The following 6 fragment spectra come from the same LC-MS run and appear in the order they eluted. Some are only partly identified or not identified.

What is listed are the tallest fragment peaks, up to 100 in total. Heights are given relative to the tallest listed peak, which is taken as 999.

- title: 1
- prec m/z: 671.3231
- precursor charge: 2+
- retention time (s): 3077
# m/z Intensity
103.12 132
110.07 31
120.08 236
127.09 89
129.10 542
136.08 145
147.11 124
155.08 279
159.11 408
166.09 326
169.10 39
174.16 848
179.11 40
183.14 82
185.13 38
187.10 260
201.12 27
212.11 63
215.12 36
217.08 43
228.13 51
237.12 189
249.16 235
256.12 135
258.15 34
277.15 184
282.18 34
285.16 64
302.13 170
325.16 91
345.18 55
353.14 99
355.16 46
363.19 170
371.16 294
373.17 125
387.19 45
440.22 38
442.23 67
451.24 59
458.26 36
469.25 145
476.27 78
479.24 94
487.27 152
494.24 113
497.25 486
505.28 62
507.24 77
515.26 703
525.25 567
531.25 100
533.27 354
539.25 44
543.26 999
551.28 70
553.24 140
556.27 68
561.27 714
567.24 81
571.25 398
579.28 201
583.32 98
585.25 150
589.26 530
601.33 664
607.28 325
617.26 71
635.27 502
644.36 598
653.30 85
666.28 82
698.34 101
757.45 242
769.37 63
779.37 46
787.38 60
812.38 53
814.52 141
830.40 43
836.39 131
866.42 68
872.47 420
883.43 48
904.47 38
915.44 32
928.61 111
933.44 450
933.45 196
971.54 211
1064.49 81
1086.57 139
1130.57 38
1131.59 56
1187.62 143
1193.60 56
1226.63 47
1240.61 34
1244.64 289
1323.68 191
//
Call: YLMPGLGDFGDR selected as M+1, fairly high, 85% / something unlisted, very low, 15%
Mods: none
Elemental formula: C60H89N15O18S
Monoisotopic mass: 1339.6231 Da
Intensity explained: 9%
Neutral mass: 1340.632 Da (M+1 peak)
Stretches of unproven order: Y1-L2, G7-D8, F9-R12
Ion assignments: Imm-F (120.08) | Imm-Y (136.08) | a2 (249.16) | b2 (277.15) | y4 (494.24) | y6 (666.28) | y7 (779.37) | y8 (836.39) | y9 (933.44) | y10 (1064.49)

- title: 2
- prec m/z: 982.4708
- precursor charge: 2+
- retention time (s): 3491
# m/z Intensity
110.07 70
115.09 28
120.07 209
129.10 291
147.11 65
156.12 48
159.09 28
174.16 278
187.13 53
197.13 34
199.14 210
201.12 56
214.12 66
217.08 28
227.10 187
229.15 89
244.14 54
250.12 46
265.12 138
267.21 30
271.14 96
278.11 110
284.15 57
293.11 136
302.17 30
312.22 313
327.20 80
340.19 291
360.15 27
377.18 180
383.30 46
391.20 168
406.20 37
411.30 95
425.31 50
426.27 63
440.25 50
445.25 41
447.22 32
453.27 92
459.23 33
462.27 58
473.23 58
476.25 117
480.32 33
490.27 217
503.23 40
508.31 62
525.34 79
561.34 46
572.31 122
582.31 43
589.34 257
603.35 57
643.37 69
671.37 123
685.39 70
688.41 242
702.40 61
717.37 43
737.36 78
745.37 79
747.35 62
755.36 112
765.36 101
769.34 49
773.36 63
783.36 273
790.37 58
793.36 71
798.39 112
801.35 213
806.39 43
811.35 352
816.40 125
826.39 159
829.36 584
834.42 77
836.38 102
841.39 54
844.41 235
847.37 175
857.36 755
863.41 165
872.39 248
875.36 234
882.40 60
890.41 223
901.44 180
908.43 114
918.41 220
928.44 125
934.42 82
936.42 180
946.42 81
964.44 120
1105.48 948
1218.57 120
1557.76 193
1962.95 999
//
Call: none found
Neutral mass: 1962.927 Da

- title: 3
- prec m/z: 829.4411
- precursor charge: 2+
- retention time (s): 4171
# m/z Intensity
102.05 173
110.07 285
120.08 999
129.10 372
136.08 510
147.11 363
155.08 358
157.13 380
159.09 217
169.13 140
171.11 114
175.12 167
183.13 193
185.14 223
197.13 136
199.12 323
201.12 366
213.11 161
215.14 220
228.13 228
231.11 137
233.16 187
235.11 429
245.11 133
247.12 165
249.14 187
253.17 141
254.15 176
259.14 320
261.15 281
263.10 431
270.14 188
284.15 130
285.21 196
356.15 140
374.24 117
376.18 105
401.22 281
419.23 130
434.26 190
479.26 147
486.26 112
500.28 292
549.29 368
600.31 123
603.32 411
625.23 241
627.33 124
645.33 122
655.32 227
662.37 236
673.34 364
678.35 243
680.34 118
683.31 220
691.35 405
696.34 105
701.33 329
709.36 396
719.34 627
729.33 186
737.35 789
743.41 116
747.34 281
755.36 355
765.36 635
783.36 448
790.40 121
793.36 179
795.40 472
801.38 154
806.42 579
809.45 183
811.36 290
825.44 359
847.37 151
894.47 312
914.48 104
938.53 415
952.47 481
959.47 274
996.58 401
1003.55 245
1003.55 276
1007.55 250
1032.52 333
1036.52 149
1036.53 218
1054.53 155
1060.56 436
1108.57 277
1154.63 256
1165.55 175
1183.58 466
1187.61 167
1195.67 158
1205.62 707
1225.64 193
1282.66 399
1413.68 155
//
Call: DFLSGTVLYLN[Deamidated]SLSK, fairly high, 90%
Mods: deamidation on N11
Elemental formula: C76H120N16O25
Monoisotopic mass: 1656.8611 Da
Precursor mass error: +4.0 ppm
Intensity explained: 17%
Neutral mass: 1656.868 Da
Stretches of unproven order: D1-F2, G5-V7, S12-S14
Ion assignments: Imm-F (120.08) | Imm-Y (136.08) | y1 (147.11) | a2 (235.11) | b2 (263.10) | b3 (376.18) | y4 (434.26) | y5 (549.29) | y6-NH3 (645.33) | y6 (662.37) | y7 (825.44) | y8 (938.53) | y11 (1195.67)

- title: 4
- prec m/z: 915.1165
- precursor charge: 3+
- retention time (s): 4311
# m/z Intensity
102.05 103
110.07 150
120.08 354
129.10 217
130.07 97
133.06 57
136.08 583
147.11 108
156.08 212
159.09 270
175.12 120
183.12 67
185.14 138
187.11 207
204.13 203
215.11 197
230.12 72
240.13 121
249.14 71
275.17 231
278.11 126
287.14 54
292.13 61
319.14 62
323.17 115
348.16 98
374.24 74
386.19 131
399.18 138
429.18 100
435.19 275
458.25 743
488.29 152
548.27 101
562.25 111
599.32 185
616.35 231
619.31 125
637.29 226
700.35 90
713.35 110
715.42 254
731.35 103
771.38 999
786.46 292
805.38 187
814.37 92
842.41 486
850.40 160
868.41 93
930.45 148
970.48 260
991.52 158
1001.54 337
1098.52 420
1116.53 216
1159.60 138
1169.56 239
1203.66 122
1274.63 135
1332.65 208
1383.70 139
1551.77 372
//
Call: ILNGFAFVEFEEADSASQAVQNVAGK selected as M+2, fairly high, 85% / ILN[Deamidated]GFAFVEFEEADSASQAVQNVAGK selected as M+1, very low, 5%
Mods: none
Elemental formula: C122H185N31O41
Monoisotopic mass: 2740.3344 Da
Intensity explained: 27%
Neutral mass: 2742.328 Da (M+2 peak)
Stretches of unproven order: I1-A6, F7-E9, F10-A13, S15-A16, S17-Q18, V20-Q21
Ion assignments (best match): Imm-F (120.08) | y1-H2O (129.10) | y1 (147.11) | y2-NH3 (187.11) | y2 (204.13) | y3 (275.17) | int ASQ (287.14) | int NGF (319.14) | y4 (374.24) | y5 (488.29) | b6-NH3 (599.32) | b6 (616.35) | y7 (715.42) | y8 (786.46) | b9 (991.52) | y10 (1001.54) | y12 (1159.60) | y13 (1274.63)

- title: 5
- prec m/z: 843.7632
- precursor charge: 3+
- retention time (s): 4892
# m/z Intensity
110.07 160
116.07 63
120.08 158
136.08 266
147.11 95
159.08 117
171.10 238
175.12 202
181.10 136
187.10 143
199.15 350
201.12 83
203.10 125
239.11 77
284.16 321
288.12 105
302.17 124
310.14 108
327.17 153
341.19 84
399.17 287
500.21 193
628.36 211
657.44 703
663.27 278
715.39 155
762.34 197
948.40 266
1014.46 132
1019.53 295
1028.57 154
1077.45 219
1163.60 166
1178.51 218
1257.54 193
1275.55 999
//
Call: STLINVLTGELLPTEGEVYTHEN, fairly high, 90%
Mods: none
Elemental formula: C111H177N27O40
Monoisotopic mass: 2528.2646 Da
Precursor mass error: +1.2 ppm
Intensity explained: 51%
Neutral mass: 2528.268 Da
Stretches of unproven order: S1-L3, I4-V6, L7-E10, G16-E17, T20-N23
Ion assignments: Imm-H (110.07) | Imm-Y (136.08) | int TH (239.11) | b3-H2O (284.16) | int TGE (288.12) | b3 (302.17) | y4 (500.21) | b6 (628.36) | y5 (663.27) | y6 (762.34) | y8 (948.40) | b10 (1028.57) | y9 (1077.45) | y10 (1178.51) | y11-H2O (1257.54) | y11 (1275.55)

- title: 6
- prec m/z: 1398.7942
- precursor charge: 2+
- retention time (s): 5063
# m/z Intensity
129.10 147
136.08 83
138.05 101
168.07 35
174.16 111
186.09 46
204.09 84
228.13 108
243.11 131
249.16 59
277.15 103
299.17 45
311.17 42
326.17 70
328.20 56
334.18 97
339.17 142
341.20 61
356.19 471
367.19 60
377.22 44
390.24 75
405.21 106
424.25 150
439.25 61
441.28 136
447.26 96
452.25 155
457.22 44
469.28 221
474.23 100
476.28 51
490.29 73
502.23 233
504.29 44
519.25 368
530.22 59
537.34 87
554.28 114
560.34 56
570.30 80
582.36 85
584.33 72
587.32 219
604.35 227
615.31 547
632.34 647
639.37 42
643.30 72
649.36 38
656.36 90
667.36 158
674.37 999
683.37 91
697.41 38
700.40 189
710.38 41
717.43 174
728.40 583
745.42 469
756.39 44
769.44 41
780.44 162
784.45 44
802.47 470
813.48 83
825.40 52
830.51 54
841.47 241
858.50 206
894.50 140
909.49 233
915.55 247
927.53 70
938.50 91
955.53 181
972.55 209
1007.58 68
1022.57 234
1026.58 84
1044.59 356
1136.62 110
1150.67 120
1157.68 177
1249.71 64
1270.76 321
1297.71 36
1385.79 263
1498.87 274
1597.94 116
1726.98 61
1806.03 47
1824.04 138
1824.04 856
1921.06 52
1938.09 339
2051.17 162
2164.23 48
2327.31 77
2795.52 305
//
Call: INAGLYILNPEVIDLIELKPTSIEK selected as M+1, high, 98%
Mods: none
Elemental formula: C129H215N29O39
Monoisotopic mass: 2794.5732 Da
Intensity explained: 61%
Neutral mass: 2795.574 Da (M+1 peak)
Stretches of unproven order: I1-N2, P20-T21, S22-K25
Ion assignments: y1-H2O (129.10) | Imm-Y (136.08) | b2 (228.13) | int NAG (243.11) | int LY-CO (249.16) | int LY (277.15) | b3 (299.17) | int PEV (326.17) | a4 (328.20) | int GLY (334.18) | b4-NH3 (339.17) | b4 (356.19) | int LYI (390.24) | int AGLY (405.21) | int GLYI (447.26) | b5-NH3 (452.25) | b5 (469.28) | y4 (476.28) | int PEVID (554.28) | a6 (604.35) | b6-NH3 (615.31) | b6 (632.34) | y6-H2O (656.36) | y6 (674.37) | a7 (717.43) | b7-NH3 (728.40) | b7 (745.42) | y7-H2O (784.45) | y7 (802.47) | y8 (915.55) | b9-NH3 (955.53) | b9 (972.55) | y9-H2O (1026.58) | y9 (1044.59) | y10 (1157.68) | y11 (1270.76) | b12 (1297.71) | y12 (1385.79) | y13 (1498.87) | y14 (1597.94) | y15 (1726.98) | y16-H2O (1806.03) | y16 (1824.04) | y17-NH3 (1921.06) | y17 (1938.09) | y18 (2051.17) | y19 (2164.23) | y20 (2327.31)

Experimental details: Peptides were produced with trypsin as the protease.